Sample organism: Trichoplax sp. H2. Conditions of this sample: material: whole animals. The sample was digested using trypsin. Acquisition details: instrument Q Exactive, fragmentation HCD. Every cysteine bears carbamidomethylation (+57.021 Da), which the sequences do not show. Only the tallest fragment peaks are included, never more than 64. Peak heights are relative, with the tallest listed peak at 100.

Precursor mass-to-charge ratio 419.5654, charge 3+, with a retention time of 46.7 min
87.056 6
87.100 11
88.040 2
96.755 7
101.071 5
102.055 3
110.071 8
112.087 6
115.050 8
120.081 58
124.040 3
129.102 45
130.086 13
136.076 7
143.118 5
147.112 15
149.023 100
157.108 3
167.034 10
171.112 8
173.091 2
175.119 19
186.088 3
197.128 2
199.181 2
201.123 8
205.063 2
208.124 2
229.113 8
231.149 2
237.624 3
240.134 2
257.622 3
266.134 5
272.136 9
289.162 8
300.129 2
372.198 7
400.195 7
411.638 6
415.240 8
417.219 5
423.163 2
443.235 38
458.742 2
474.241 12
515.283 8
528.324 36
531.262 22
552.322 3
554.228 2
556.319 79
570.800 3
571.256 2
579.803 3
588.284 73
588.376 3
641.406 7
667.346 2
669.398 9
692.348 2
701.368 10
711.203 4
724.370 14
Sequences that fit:
#1 RQSALLGGGQNR (0.99)
PTMs: none; Formula: C50H89N21O17; Calculated monoisotopic mass: 1255.6745 Da; Bond coverage: 9 of 11; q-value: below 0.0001; Observed mass: 1255.674 Da; Order not fixed by the main ion series: R1-S3
Peak assignments:
87.056 immonium N
101.071 immonium Q
112.087 immonium R-NH3
115.050 internal GG
143.118 internal LG-CO
157.108 y1-H2O+
171.112 internal LG
175.119 y1+
186.088 internal GQ
229.113 y4-NH3++
237.624 y4++
257.622 y5-NH3++
266.134 y5++
272.136 y2-NH3+
289.162 y2+
300.129 internal GQN
372.198 b3+
400.195 y3-NH3+
415.240 a4+
417.219 y3+
443.235 b4+
474.241 y4+
528.324 a5+
531.262 y5+
556.319 b5+
571.256 y6-NH3+
588.284 y6+
641.406 a6+
669.398 b6+
701.368 y7+